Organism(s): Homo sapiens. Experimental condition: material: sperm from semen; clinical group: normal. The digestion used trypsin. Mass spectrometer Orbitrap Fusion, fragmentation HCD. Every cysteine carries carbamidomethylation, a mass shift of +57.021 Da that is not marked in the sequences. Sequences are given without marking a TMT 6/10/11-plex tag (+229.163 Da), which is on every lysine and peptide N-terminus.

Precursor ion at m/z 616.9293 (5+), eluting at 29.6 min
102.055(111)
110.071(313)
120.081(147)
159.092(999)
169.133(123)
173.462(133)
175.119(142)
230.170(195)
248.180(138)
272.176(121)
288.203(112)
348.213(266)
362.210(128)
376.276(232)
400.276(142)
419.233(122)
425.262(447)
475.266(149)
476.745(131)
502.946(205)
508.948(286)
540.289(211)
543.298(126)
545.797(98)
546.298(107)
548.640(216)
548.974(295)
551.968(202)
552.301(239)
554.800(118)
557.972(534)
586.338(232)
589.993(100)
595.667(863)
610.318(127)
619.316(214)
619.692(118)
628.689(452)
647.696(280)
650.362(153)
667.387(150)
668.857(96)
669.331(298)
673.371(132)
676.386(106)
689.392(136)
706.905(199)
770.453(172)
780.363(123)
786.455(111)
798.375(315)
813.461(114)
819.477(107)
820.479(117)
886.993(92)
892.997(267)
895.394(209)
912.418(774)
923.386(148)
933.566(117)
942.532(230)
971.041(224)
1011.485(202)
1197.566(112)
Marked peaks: y_1+ at 175.12; y_2+ at 288.20; y_3+ at 425.26; y_4+ at 540.29; y_5+ at 669.33; y_6+ at 798.38; y_7+ at 912.42; y_8+ at 1011.49; y_9+ at 1197.57; b_2+ at 400.28; b_4++ at 362.21; b_5++ at 419.23; b_6++ at 476.75; b_8+++ at 475.27; b_9+++ at 508.95; b_10+++ at 557.97; b_11++ at 893.00; b_11+++ at 595.67; b_12++ at 942.53; b_12+++ at 628.69; y_6-H2O+ at 780.36; y_7-NH3+ at 895.39; imm(E) at 102.06; imm(H) at 110.07; imm(F) at 120.08; imm(W) at 159.09; intact tag at 230.17
Potential peptides:
1) GIWHNDNKTFLVWVNEEDHLR | 0.99
Molecular formula: C135[13C]8H212N36[15N]2O38; Calculated monoisotopic mass: 3079.6034 Da; Error: +2.2 ppm; Species: Homo sapiens; Precursor neutral mass: 3079.610 Da